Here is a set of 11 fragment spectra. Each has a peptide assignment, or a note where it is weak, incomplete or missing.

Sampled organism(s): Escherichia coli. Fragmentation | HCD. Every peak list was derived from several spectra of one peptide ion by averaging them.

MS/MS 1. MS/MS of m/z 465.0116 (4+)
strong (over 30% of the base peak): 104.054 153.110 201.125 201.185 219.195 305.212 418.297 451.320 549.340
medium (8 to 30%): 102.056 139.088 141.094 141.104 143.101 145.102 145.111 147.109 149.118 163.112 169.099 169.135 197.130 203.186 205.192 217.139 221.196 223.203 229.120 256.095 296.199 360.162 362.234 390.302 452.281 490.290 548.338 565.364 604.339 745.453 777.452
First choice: (itraq8)-IMIDLDGTENK(itraq8) [99%]
Species: Escherichia coli
Peak annotations:
418.30: b_1
104.05: M immonium
305.21: cleaved tag
451.32: y_1
549.34: b_2
565.36: y_2
102.06: E immonium
777.45: b_4
390.30: a_1
360.16: int MID
548.34: y_2-NH3

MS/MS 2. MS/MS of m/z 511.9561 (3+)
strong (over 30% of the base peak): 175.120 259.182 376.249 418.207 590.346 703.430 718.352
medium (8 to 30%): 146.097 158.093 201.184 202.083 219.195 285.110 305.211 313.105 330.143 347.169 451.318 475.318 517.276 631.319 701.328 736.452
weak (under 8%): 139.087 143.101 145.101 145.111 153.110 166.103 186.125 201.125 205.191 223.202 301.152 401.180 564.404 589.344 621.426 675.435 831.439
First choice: (itraq8)-AVDLISNVAGDR [99%]
Species: Escherichia coli
Peak annotations:
590.35: b_3
718.35: y_7
175.12: y_1
376.25: b_1
418.21: y_4
703.43: b_4
202.08: int SN
347.17: y_3
475.32: b_2
631.32: y_6
517.28: y_5
158.09: y_1-NH3
305.21: cleaved tag
330.14: y_3-NH3
701.33: y_7-NH3
831.44: y_8
401.18: y_4-NH3
301.15: int SNV
201.13: int IS
675.44: a_4

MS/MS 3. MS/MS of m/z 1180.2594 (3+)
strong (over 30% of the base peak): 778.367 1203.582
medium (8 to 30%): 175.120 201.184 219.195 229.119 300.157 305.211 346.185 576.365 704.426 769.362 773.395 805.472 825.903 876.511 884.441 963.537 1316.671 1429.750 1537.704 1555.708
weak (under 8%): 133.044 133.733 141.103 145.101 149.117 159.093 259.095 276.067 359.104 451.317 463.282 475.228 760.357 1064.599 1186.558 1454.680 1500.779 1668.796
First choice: (itraq8)-GTLQTASTDC(cam)DTIVEAAALLPAFDQAVEGNR [99%]
Species: Escherichia coli
Peak annotations:
1203.58: y_11
876.51: b_6
773.40: y_7
1316.67: y_12
704.43: b_4
1429.75: y_13
346.19: y_3
805.47: b_5
229.12: int VE
175.12: y_1
1555.71: b_12
1537.70: b_12-H2O
305.21: cleaved tag
576.37: b_3
300.16: int VEA
963.54: b_7
1668.80: b_13
1500.78: y_14
1064.60: b_8
133.04: C(cam) immonium
463.28: b_2
1454.68: b_11
475.23: y_4
1186.56: y_11-NH3
276.07: int DC(cam)

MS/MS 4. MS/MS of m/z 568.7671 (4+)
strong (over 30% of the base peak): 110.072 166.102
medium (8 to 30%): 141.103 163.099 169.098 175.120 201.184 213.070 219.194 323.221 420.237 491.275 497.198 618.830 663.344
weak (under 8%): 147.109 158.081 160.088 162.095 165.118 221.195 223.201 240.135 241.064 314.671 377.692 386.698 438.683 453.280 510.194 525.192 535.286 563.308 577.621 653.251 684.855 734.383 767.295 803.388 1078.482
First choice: (itraq8)-C(pyrocam)PFHQGGHDQSAGAGTTTR [60%]; alternatively none of these [40%]
Peak annotations:
110.07: H immonium
175.12: y_1
420.24: a_1
663.34: y_7
803.39: y_9-H2O
535.29: y_5
734.38: y_8

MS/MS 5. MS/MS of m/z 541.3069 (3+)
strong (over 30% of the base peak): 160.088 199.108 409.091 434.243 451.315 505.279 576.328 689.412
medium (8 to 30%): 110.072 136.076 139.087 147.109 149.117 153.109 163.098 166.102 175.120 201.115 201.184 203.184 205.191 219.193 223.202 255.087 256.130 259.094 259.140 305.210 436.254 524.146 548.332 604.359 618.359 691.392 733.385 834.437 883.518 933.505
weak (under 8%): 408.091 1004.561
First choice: (itraq8)-EAAIVTDIAGTTR [99%]
Species: Escherichia coli
Peak annotations:
576.33: b_3
689.41: b_4
618.36: y_6
834.44: y_8
175.12: y_1
733.39: y_7
305.21: cleaved tag
548.33: a_3
933.51: y_9
259.14: y_2-NH3
1004.56: b_7

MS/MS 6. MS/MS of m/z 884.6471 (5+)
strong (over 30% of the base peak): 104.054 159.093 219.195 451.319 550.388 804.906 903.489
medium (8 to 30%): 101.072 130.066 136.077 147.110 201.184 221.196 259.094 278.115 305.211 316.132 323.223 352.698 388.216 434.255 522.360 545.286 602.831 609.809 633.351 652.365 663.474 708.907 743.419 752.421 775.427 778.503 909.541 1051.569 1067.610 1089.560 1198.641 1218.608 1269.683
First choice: (itraq8)-EAQAAQWELNYVALDGNIGC(cam)MVNGAGLAMGTMDIVK(itraq8) [90%]
Species: Escherichia coli
Peak annotations:
451.32: y_1
903.49: b_6
550.39: y_2
159.09: W immonium
104.05: M immonium
778.50: y_4
775.43: b_5
633.35: b_3
136.08: Y immonium
1218.61: b_8
1067.61: y_7
316.13: int WE
1089.56: b_7
663.47: y_3
434.26: b_1
305.21: cleaved tag
101.07: Q immonium
1198.64: y_8
1269.68: y_9
278.12: int NY
909.54: y_5

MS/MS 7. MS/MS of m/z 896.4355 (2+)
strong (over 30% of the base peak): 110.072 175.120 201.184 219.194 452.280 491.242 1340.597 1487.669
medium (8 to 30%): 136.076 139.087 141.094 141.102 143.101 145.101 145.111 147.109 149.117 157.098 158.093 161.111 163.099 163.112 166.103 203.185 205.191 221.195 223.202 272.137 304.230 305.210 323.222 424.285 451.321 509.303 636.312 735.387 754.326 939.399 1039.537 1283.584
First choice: (itraq8)-FGGTSVADFDAMNR [90%]
Species: Escherichia coli
Peak annotations:
491.24: y_4
175.12: y_1
452.28: b_1
1340.60: y_13
305.21: cleaved tag
424.29: a_1
272.14: y_2-NH3
1039.54: b_8
939.40: y_8
509.30: b_2
158.09: y_1-NH3
1283.58: y_12

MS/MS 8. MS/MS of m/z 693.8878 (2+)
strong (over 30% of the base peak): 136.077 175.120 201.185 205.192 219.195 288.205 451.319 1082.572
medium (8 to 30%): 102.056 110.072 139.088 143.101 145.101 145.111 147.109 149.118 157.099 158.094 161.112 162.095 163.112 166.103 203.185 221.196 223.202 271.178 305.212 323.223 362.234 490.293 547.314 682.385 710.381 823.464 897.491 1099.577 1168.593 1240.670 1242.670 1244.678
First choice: (itraq8)-GQGYLFELR [99%]
Species: Escherichia coli
Peak annotations:
1082.57: b_7-NH3
175.12: y_1
288.21: y_2
136.08: Y immonium
362.23: b_1
710.38: b_4
823.46: b_5
158.09: y_1-NH3
547.31: b_3
897.49: y_7
271.18: y_2-NH3
305.21: cleaved tag
490.29: b_2
1099.58: b_7
102.06: E immonium
682.39: a_4

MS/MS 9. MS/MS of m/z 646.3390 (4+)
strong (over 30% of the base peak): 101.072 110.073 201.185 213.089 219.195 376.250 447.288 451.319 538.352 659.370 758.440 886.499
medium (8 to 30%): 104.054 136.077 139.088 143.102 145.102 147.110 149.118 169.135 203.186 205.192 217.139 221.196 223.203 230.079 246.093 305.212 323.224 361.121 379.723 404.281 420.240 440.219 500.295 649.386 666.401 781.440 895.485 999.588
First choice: (itraq8)-AAPDVQLLMNDSQNDQSK(itraq8) [99%]
Species: Escherichia coli
Peak annotations:
659.37: b_4
447.29: b_2
886.50: b_6
538.35: y_2
451.32: y_1
376.25: b_1
101.07: Q immonium
758.44: b_5
213.09: int PD
104.05: M immonium
230.08: int ND
305.21: cleaved tag
649.39: y_3-NH3
999.59: b_7
895.49: y_5
440.22: int PDVQ
781.44: y_4
361.12: int MND
246.09: int MN

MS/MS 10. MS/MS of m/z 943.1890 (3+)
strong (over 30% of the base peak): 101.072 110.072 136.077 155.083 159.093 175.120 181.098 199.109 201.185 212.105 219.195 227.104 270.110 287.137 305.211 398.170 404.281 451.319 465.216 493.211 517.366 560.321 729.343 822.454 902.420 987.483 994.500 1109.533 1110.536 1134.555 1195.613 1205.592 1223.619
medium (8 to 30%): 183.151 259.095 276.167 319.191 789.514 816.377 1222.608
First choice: (itraq8)-ANQFLGMEPLPTFIAN(deam)DVIK(itraq8) [55%]; alternatively none of these [45%]
Peak annotations:
451.32: y_1
101.07: Q immonium
305.21: cleaved tag
1195.61: b_8

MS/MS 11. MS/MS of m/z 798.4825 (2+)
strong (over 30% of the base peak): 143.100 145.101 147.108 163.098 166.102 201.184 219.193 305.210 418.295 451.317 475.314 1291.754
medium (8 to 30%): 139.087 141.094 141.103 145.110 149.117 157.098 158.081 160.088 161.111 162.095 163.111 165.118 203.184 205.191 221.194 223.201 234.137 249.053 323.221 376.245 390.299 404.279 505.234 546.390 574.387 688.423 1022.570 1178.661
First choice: (itraq8)-IGVNAGSLEK(itraq8) [99%]
Species: Escherichia coli
Peak annotations:
418.30: b_1
305.21: cleaved tag
451.32: y_1
475.31: b_2
1178.66: y_9
574.39: b_3
688.42: b_4
390.30: a_1
1022.57: y_7
546.39: a_3